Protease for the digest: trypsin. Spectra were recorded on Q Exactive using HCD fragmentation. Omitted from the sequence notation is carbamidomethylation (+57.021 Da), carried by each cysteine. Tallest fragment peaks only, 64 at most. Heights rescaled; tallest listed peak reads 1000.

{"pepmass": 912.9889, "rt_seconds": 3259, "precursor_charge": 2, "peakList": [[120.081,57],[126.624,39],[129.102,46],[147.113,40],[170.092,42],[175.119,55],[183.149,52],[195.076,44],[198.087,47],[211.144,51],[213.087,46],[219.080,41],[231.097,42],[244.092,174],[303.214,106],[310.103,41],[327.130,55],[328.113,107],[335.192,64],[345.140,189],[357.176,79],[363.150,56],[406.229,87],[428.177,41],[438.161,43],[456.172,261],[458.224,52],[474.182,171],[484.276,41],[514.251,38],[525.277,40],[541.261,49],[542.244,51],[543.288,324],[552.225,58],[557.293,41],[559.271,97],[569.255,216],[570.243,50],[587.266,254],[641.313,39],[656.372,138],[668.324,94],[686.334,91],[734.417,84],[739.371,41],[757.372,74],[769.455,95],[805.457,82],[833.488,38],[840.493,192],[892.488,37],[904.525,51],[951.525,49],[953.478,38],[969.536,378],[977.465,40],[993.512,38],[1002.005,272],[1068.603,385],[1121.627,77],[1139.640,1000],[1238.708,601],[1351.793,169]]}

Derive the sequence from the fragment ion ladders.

Converting the precursor at m/z 912.9889 (2+) to neutral mass gives 1823.963 Da.

From a start of water plus a proton (19.018), the y ions read from the C-terminal end:
y1 147.113: +128.095 = K
y3 335.192: +188.079 = a gap that may be G + M, or S + T (this step gives no order)
y4 406.229: +71.037 = A
y5 543.288: +137.059 = H
y6 656.372: +113.084 = L/I
y7 769.455: +113.083 = L/I
y8 840.493: +71.038 = A
y9 969.536: +129.043 = E
y10 1068.603: +99.067 = V
y11 1139.640: +71.037 = A
y12 1238.708: +99.068 = V
y13 1351.793: +113.085 = L/I
From the end of the y ladder to the whole peptide (MH+): 473.18 = a gap (residues unknown)

b series | from N-terminus | start H+ (1.007):
b2 231.097: +230.090 = a gap that may be E + T, or M + V (this step gives no order)
b4 474.182: +243.085 = a gap that may be D + Q, or E + N, or G + W (this step gives no order)
b5 587.266: +113.084 = L/I
b6 686.334: +99.068 = V
b7 757.372: +71.038 = A

Together the steps give [230.090 Da][243.085 Da]LVAVEALLHA[188.079 Da]K, with each open stretch written as its mass. I and L are not distinguished.

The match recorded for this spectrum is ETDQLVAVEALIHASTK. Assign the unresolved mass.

230.090: ET, 230.090 by calculation
243.085: DQ, 243.086 by calculation
188.079: ST, 188.080 by calculation
Peptide mass: 1823.963 Da (calculated).

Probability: 99%
Identified fragments: y1 = 147.113 | y3 = 335.192 | y4 = 406.229 | y5 = 543.288 | y6 = 656.372 | y7 = 769.455 | y8 = 840.493 | y9 = 969.536 | y10 = 1068.603 | y11 = 1139.640 | y12 = 1238.708 | y13 = 1351.793 | b2 = 231.097 | b4 = 474.182 | b5 = 587.266 | b6 = 686.334 | b7 = 757.372 | y1-H2O = 129.102 | y5-H2O = 525.277 | y9-H2O = 951.525 | y11-H2O = 1121.627 | b2-H2O = 213.087 | b3-H2O = 328.113 | b4-H2O = 456.172 | b5-H2O = 569.255 | b5-NH3 = 570.243 | b6-H2O = 668.324 | a5 = 559.271 | int DQ = 244.092 | int TDQ-H2O = 327.130 | int TDQ = 345.140 | int DQL = 357.176 | int TDQL = 458.224